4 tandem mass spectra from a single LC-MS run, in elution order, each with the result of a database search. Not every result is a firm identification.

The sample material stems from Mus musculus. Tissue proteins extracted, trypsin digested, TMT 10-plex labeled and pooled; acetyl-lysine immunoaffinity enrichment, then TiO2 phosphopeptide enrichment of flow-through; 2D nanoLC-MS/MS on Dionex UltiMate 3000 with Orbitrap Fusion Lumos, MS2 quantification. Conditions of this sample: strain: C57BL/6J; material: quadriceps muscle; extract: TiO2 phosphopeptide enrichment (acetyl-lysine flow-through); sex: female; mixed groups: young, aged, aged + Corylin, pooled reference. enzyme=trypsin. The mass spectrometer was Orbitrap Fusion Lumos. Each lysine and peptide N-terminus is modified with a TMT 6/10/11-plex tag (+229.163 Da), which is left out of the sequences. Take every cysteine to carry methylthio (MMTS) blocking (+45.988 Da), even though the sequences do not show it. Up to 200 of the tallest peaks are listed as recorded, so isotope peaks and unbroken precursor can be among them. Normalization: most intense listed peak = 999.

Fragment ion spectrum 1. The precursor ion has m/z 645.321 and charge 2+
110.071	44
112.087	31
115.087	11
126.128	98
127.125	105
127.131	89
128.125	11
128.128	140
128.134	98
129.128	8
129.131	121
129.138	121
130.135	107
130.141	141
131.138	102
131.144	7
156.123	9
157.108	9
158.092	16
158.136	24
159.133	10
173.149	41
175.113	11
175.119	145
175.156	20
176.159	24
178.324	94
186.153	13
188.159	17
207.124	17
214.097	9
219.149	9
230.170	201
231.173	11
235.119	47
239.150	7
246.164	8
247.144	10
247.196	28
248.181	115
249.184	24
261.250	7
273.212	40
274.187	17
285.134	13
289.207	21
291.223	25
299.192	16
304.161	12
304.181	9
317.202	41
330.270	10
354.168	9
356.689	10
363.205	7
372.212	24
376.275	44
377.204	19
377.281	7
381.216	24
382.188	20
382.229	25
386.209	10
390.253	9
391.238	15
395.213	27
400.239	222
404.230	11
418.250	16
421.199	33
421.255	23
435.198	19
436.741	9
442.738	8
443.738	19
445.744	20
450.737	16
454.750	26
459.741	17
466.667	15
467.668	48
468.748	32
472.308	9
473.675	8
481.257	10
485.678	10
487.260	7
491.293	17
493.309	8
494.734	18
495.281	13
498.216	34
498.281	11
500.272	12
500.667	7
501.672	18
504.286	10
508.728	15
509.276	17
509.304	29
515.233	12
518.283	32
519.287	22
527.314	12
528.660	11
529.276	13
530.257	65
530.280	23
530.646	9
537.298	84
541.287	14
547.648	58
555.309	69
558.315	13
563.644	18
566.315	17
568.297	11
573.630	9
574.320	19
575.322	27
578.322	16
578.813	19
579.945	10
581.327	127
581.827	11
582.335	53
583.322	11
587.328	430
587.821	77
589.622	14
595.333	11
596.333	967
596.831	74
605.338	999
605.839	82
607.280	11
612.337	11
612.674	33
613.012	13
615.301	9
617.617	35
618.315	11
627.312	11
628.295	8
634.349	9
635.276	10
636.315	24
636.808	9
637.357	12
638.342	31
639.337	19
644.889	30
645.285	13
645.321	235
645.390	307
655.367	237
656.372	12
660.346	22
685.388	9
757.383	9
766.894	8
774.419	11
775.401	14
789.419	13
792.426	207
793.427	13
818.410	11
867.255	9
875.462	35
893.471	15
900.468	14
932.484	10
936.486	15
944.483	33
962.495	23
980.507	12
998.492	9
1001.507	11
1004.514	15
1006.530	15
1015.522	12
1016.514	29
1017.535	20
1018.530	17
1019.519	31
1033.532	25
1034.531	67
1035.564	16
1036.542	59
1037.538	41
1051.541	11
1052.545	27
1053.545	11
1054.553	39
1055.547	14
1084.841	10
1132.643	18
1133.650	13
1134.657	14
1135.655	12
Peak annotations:
596.33  precursor-H3PO4^2
655.37  y(5)
645.32  precursor^2
400.24  b(2)-H3PO4
792.43  y(6)
230.17  whole tag
175.12  y(1)
130.14  reporter ion
128.13  reporter ion
129.13  reporter ion
129.14  reporter ion
130.14  reporter ion
127.13  reporter ion
131.14  reporter ion
126.13  reporter ion
128.13  reporter ion
127.13  reporter ion
537.30  b(3)-H3PO4
596.83  precursor-H3PO4^2 13C
110.07  imm H
875.46  y(7)-H2O
498.22  b(2)
638.34  y(5)-NH3
112.09  imm R-NH3
636.32  precursor-H2O^2
421.26  y(3)
382.19  int PHF
435.20  b(5)^2
459.74  b(6)-H3PO4^2
509.28  b(7)-H3PO4^2
274.19  y(2)
158.09  y(1)-NH3
508.73  b(6)^2
893.47  y(7)
775.40  y(6)-NH3
541.29  y(4)-NH3
558.32  y(4)
793.43  y(6) 13C
656.37  y(5) 13C
607.28  a(3)
231.17  whole tag 13C
404.23  y(3)-NH3
128.13  reporter ion
386.21  b(5)-H3PO4^2
635.28  b(3)
481.26  int PHFV
636.81  precursor-NH3^2
157.11  y(1)-H2O
634.35  b(4)-H3PO4
129.13  reporter ion
131.14  reporter ion
Peptide candidates:
1. S[+79.9663]THPHFVR, 0.50
2. ST[+79.9663]HPHFVR, 0.45
Same sequence; the site is what is uncertain.
Neutral mass: 1288.627 Da

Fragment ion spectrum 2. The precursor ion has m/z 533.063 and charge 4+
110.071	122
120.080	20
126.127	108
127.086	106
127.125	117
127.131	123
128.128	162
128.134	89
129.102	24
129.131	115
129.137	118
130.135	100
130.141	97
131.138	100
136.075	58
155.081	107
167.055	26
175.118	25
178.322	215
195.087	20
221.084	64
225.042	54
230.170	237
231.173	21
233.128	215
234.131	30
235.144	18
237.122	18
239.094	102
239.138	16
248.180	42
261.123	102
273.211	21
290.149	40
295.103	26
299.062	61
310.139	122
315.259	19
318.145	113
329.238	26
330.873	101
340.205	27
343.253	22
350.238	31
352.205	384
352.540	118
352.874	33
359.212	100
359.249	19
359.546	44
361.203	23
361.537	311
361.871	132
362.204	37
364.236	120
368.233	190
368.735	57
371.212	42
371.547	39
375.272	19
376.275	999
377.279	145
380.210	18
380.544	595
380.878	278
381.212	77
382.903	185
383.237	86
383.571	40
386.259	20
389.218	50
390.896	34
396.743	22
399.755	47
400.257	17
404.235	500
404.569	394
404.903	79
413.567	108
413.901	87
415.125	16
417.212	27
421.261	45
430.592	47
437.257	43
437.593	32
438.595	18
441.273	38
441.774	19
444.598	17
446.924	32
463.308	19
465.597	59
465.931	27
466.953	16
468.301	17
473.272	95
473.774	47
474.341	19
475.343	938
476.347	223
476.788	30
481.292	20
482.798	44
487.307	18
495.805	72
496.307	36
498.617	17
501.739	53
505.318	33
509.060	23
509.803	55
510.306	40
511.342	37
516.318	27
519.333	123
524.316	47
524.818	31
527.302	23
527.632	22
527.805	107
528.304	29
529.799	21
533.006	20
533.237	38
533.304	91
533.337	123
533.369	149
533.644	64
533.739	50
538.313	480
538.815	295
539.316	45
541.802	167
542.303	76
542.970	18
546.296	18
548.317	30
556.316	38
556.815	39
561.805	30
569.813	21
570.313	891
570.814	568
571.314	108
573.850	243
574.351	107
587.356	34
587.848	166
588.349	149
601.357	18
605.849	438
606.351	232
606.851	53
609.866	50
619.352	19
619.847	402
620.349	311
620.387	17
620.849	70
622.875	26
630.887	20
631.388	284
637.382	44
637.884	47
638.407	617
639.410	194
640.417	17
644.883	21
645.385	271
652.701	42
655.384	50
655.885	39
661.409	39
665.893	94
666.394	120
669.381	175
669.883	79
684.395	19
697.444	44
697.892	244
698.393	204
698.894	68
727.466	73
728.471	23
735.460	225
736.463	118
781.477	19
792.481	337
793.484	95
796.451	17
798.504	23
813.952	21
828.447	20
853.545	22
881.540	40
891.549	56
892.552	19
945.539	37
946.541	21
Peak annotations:
376.28  y(1)
475.34  y(2)
570.31  b(8)^2
638.41  y(3)
380.54  b(8)^3
570.81  b(8)^2 13C
619.85  b(9)^2
792.48  y(5)
620.35  b(9)^2 13C
361.54  b(7)^3
380.88  b(8)^3 13C
697.89  b(11)^2
230.17  whole tag
735.46  y(4)
476.35  y(2) 13C
233.13  int PY-CO
698.39  b(11)^2 13C
639.41  y(3) 13C
368.23  y(4)^2
669.38  b(10)^2
541.80  b(7)^2
128.13  reporter ion
377.28  y(1) 13C
361.87  b(7)^3 13C
127.13  reporter ion
110.07  imm H
364.24  b(4)^2
129.14  reporter ion
736.46  y(4) 13C
127.13  reporter ion
129.13  reporter ion
318.15  int GPY
571.31  b(8)^2 13C2
413.57  b(9)^3
126.13  reporter ion
155.08  int GP
127.09  int GP-CO
261.12  int PY
130.14  reporter ion
131.14  reporter ion
130.14  reporter ion
793.48  y(5) 13C
473.27  b(6)^2
128.13  reporter ion
413.90  b(9)^3 13C
669.88  b(10)^2 13C
381.21  b(8)^3 13C2
542.30  b(7)^2 13C
727.47  b(4)
620.85  b(9)^2 13C2
698.89  b(11)^2 13C2
465.60  b(11)^3
136.08  imm Y
368.74  y(4)^2 13C
891.55  y(6)
399.76  b(5)^2
473.77  b(6)^2 13C
881.54  b(6)-CH4SO
362.20  b(7)^3 13C2
945.54  b(6)
561.81  b(8)-NH3^2
234.13  int PY-CO 13C
417.21  int VGPY
465.93  b(11)^3 13C
798.50  b(5)
728.47  b(4) 13C
396.74  y(5)^2
343.25  b(1)
231.17  whole tag 13C
946.54  b(6) 13C
195.09  int HG
892.55  y(6) 13C
315.26  a(1)
359.25  y(1)-NH3
781.48  b(5)-NH3
640.42  y(3) 13C2
400.26  b(5)^2 13C
Peptide candidates:
1. IRIDAM[+15.9949]HGVVGPYVK, 0.99
PTMs: oxidation on M6
Theoretical neutral mass: 2128.2233 Da
Cleavages seen: 12 of 14
Species: Mus musculus
Neutral mass: 2128.223 Da

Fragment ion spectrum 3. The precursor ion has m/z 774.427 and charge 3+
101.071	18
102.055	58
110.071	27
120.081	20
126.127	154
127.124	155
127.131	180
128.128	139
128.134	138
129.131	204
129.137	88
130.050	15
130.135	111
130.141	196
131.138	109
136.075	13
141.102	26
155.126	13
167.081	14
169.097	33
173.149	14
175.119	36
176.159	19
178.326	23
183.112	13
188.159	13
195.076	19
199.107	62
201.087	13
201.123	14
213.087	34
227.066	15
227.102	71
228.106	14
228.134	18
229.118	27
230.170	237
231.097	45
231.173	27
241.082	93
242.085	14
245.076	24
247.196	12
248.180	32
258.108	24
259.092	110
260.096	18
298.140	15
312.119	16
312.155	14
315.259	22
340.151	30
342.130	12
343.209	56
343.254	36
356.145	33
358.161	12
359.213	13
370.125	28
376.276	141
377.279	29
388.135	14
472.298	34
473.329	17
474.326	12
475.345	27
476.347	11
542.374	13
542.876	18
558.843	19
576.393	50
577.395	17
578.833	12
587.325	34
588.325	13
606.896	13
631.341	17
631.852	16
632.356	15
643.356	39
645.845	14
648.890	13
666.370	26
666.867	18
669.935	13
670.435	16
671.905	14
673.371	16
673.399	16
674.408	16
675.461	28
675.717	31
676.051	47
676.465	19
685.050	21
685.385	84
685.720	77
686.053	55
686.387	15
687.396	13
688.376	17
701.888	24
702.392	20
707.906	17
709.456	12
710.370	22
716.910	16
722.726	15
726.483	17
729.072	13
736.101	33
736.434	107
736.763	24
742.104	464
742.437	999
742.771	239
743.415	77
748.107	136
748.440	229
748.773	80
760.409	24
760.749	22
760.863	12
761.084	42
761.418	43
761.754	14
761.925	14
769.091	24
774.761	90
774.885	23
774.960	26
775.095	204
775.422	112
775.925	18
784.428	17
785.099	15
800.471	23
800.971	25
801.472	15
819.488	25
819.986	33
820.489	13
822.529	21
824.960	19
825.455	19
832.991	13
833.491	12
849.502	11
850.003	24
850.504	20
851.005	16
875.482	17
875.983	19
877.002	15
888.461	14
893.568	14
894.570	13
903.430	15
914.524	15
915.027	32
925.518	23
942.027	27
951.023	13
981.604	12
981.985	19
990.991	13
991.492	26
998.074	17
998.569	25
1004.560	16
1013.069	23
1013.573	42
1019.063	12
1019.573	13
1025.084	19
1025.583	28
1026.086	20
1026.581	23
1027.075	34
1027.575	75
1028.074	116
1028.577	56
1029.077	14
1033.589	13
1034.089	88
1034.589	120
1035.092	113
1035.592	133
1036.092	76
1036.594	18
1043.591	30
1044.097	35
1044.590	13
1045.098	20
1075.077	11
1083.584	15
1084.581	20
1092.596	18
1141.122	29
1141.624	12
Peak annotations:
230.17  whole tag
129.13  reporter ion
130.14  reporter ion
127.13  reporter ion
127.12  reporter ion
126.13  reporter ion
376.28  y(1)
128.13  reporter ion
128.13  reporter ion
130.14  reporter ion
131.14  reporter ion
129.14  reporter ion
102.06  imm E
576.39  y(3)
343.25  b(1)
472.30  b(2)
819.99  y(12)-H3PO4^2 13C
377.28  y(1) 13C
675.46  y(4)
475.35  y(2)
231.17  whole tag 13C
819.49  y(12)-H3PO4^2
760.41  b(5)
315.26  a(1)
822.53  y(5)
120.08  imm F
676.47  y(4) 13C
824.96  y(11)^2
825.46  y(11)^2 13C
577.40  y(3) 13C
673.37  b(4)
893.57  y(6)
894.57  y(6) 13C
820.49  y(12)-H3PO4^2 13C2
476.35  y(2) 13C
Peptide candidates:
1. LENSSGSKS[+79.9663]AFVTVK, 0.45
2. LENSSGS[+79.9663]KSAFVTVK, 0.40
3. LENSS[+79.9663]GSKSAFVTVK, 0.05
Same sequence; the site is what is uncertain.
Species: Mus musculus
Neutral mass: 2320.259 Da

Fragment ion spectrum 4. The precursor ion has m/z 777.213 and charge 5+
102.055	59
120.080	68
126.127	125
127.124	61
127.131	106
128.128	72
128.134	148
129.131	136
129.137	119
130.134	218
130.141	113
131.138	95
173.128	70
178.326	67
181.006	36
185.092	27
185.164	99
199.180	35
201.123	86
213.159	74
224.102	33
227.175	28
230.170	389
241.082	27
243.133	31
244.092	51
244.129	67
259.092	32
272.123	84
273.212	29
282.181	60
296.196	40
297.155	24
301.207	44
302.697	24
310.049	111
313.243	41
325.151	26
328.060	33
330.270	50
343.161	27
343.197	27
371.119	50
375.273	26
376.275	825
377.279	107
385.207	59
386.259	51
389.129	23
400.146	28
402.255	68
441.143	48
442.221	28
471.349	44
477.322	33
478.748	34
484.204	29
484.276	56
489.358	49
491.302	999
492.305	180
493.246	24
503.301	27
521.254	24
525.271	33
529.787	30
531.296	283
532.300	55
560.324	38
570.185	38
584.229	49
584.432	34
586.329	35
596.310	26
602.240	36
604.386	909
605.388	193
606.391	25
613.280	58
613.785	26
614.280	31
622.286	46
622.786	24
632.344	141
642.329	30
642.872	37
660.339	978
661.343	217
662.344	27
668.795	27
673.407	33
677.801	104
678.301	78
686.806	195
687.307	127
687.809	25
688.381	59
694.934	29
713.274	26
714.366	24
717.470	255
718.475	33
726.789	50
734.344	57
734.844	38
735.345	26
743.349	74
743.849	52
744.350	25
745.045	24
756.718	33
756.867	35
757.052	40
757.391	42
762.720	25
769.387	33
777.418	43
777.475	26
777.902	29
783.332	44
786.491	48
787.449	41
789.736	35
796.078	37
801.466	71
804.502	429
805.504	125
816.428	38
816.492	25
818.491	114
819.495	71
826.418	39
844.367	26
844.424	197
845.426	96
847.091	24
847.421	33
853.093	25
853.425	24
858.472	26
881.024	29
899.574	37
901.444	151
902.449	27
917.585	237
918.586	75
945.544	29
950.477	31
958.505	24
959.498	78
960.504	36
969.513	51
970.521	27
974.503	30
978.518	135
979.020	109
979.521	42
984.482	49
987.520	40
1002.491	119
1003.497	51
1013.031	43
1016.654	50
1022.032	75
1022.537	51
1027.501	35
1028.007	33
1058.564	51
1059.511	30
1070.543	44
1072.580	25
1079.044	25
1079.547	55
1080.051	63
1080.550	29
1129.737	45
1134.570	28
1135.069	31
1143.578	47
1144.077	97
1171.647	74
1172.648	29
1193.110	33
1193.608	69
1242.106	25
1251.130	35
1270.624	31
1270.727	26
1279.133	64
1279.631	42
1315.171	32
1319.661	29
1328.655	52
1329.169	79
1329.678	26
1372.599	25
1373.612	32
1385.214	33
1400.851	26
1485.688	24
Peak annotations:
491.30  y(2)
660.34  b(4)
604.39  y(3)
376.28  y(1)
804.50  y(5)
230.17  whole tag
531.30  b(3)
717.47  y(4)
917.59  y(6)
130.13  reporter ion
661.34  b(4) 13C
844.42  b(6)
605.39  y(3) 13C
492.31  y(2) 13C
901.44  b(7)
128.13  reporter ion
632.34  a(4)
129.13  reporter ion
978.52  b(15)-H3PO4^2
126.13  reporter ion
805.50  y(5) 13C
1002.49  b(8)
129.14  reporter ion
130.14  reporter ion
979.02  b(15)-H3PO4^2 13C
377.28  y(1) 13C
127.13  reporter ion
185.16  int VL-CO
1144.08  b(18)-H3PO4^2 13C
845.43  b(6) 13C
131.14  reporter ion
201.12  int LS
1022.03  b(16)-H3PO4^2
918.59  y(6) 13C
213.16  int VL
128.13  reporter ion
173.13  int LS-CO
1193.61  b(19)-H3PO4^2 13C
402.26  b(2)
1080.05  b(17)-H3PO4^2 13C
127.12  reporter ion
102.06  imm E
688.38  int KSDQ
532.30  b(3) 13C
1079.55  b(17)-H3PO4^2
1003.50  b(8) 13C
1022.54  b(16)-H3PO4^2 13C
244.09  int DQ
1016.65  y(7)
984.48  b(8)-H2O
786.49  y(5)-H2O
1143.58  b(18)-H3PO4^2
1129.74  y(8)
471.35  int IK
301.21  b(1)
979.52  b(15)-H3PO4^2 13C2
826.42  b(6)-H2O
560.32  int KSD
816.43  a(6)
899.57  y(6)-H2O
199.18  int LI-CO
1027.50  b(15)^2
584.43  int LIK
718.48  y(4) 13C
673.41  int IKSD
1028.01  b(15)^2 13C
1193.11  b(19)-H3PO4^2
1373.61  b(12)-H3PO4 13C
259.09  int EE
243.13  int EL
642.33  b(4)-H2O
974.50  a(8)
1059.51  b(9)
273.21  a(1)
1080.55  b(17)-H3PO4^2 13C2
227.18  int LI
902.45  b(7) 13C
241.08  int EE-H2O
503.30  a(3)
662.34  b(4) 13C2
185.09  int PS
343.16  int DQV
1372.60  b(12)-H3PO4
606.39  y(3) 13C2
1242.11  b(19)^2
1485.69  b(13)-H3PO4
302.70  y(3)^2
Peptide candidates:
1. ATEEPSGTGS[+79.9663]DELIKSDQVNGVLVLSLLDK, 0.85
PTMs: phosphorylation on S10
Theoretical neutral mass: 3881.0531 Da
Cleavages seen: 18 of 29
Species: Mus musculus
Neutral mass: 3881.029 Da